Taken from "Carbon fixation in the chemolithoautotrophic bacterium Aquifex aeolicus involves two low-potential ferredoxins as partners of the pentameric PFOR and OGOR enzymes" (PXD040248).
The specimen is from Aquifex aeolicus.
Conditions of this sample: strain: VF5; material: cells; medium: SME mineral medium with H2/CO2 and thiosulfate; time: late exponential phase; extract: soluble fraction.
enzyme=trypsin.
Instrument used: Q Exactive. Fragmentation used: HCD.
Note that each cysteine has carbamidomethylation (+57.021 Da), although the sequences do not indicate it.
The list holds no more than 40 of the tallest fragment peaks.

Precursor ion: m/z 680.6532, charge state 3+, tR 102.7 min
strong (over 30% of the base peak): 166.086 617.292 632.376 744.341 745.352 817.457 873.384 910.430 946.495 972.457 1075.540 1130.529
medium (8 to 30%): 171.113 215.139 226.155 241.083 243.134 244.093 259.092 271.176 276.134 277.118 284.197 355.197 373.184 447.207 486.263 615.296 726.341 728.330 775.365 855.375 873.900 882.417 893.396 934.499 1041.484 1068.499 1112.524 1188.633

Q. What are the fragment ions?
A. 166.086 [y1], 226.155 [internal PK], 241.083 [internal EE-18], 244.093 [internal DQ], 259.092 [internal EE], 276.134 [y2-18], 277.118 [y2-17], 355.197 [internal PKE], 447.207 [y7-17^2+], 486.263 [b4], 615.296 [b5], 617.292 [internal PKEFD], 726.341 [b6-18], 744.341 [b6], 745.352 [internal PKEFDQ], 855.375 [b7-18], 873.384 [b7], 873.900 [b15^2+], 893.396 [y7-17], 910.430 [y7], 972.457 [b8], 1041.484 [b9-18], 1068.499 [y9], 1112.524 [b10-18], 1130.529 [b10]

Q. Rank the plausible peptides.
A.
1) KEEVEEEVSAPKEFDQF	firm

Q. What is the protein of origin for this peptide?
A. Helicase HerA barrel domain-containing protein (aq_1682, O67593), residues 536 to 552.